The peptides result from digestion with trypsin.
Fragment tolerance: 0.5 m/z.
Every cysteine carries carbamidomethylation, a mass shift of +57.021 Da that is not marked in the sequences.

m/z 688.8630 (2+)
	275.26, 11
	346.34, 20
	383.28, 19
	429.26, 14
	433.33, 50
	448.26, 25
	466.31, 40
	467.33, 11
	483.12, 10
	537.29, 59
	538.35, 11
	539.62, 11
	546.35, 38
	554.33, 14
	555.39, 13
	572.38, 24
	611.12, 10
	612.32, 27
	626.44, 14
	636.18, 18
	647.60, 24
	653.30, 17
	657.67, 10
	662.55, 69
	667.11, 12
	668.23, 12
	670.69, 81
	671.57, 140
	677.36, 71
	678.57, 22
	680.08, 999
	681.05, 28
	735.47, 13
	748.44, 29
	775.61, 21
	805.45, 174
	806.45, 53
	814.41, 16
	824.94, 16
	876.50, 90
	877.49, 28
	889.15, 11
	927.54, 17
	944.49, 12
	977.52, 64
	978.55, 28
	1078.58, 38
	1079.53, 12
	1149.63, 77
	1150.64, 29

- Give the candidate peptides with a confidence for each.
  QVATTAGAMLSAAGK
Confidence in the match: near certain

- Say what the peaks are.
  433.33 y5; 546.35 y6; 572.38 b6; 612.32 b7-NH3; 677.36 y7; 680.08 precursor-H2O²⁺; 748.44 y8; 805.45 y9; 806.45 y9 13C; 876.50 y10; 877.49 y10 13C; 944.49 b10; 977.52 y11; 978.55 y11 13C; 1078.58 y12; 1079.53 y12 13C; 1149.63 y13; 1150.64 y13 13C

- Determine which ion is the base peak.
  m/z 680.08 represents precursor-H2O²⁺, namely the whole peptide after loss of water.

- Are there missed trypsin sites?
  None were missed.

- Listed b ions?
  b6 and b10.

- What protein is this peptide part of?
  Uncharacterized protein (A0A8W8HW99), residues 5 to 19; the same sequence is also encoded elsewhere (other genes: 1).